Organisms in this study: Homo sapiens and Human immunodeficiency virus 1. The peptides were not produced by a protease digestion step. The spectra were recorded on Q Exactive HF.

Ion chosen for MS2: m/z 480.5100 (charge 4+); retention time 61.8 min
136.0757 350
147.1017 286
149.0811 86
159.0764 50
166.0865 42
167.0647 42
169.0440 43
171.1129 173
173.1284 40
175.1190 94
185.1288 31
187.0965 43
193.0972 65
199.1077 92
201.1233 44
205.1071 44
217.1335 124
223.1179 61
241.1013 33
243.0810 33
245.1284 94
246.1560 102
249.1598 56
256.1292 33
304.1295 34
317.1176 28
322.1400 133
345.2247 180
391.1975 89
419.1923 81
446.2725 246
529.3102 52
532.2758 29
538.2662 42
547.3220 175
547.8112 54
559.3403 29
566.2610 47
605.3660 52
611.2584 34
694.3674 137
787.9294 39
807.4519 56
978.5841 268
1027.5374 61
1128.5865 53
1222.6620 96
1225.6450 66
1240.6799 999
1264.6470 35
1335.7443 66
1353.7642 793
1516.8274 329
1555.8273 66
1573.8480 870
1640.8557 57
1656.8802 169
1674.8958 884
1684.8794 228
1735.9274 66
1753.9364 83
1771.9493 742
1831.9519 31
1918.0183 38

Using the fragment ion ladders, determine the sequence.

A precursor at m/z 480.5100 with charge 4+ means a neutral mass of 1918.011 Da.

Reading from the C-terminal end, the y series starts at water plus a proton (19.018):
y1 175.1190: +156.1012 = R
y2 246.1560: +71.0370 = A
y3 345.2247: +99.0687 = V
y4 446.2725: +101.0478 = T
y5 547.3220: +101.0495 = T
y(n) 978.5841: +431.2621 = a stretch of undetermined residues
y(n) 1240.6799: +262.0958 = a gap that fits D + F, or M + M (order open)
y(n) 1353.7642: +113.0843 = L/I
y(n) 1516.8274: +163.0632 = Y
y(n) 1573.8480: +57.0206 = G
y(n) 1674.8958: +101.0478 = T
y(n) 1771.9493: +97.0535 = P
Delta mass, final y ion to intact peptide (MH+): 147.07 = F

b series read N-terminus first; origin at a proton (1.007):
b2 245.1284: +244.1211 = a gap that fits F + P, or L/I + M (order open)
b(n) 566.2610: +321.1326 = a stretch of undetermined residues

Together the steps give FPTGYL[gap 262.0958][gap 431.2621]TTVAR, with each open stretch written as its mass. L stands for leucine or isoleucine, which have the same mass.

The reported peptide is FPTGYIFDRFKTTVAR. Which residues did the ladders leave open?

262.0958 Da is FD, whose residues add up to 262.095.
431.2621 Da is RFK, whose residues add up to 431.264.
Calculated mass 1918.010 Da; observed 1918.011 Da.

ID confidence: firm, 99%
Marked peaks: 136.0757 is imm. Y, 159.0764 is int(TG), 171.1129 is int(VA), 173.1284 is int(TV-CO), 175.1190 is y1+, 199.1077 is int(PT), 201.1233 is int(TV), 217.1335 is a2+, 245.1284 is b2+, 246.1560 is y2+, 256.1292 is int(PTG), 304.1295 is int(TGY-H2O), 322.1400 is int(TGY), 345.2247 is y3+, 419.1923 is int(PTGY), 446.2725 is y4+, 529.3102 is y5-H2O+, 532.2758 is int(PTGYI), 538.2662 is a5+, 547.3220 is y5+, 566.2610 is b5+, 978.5841 is y8+, 1222.6620 is y10-H2O+, 1240.6799 is y10+, 1335.7443 is y11-H2O+, 1353.7642 is y11+, 1516.8274 is y12+, 1555.8273 is y13-H2O+, 1573.8480 is y13+, 1656.8802 is y14-H2O+, 1674.8958 is y14+, 1753.9364 is y15-H2O+, 1771.9493 is y15+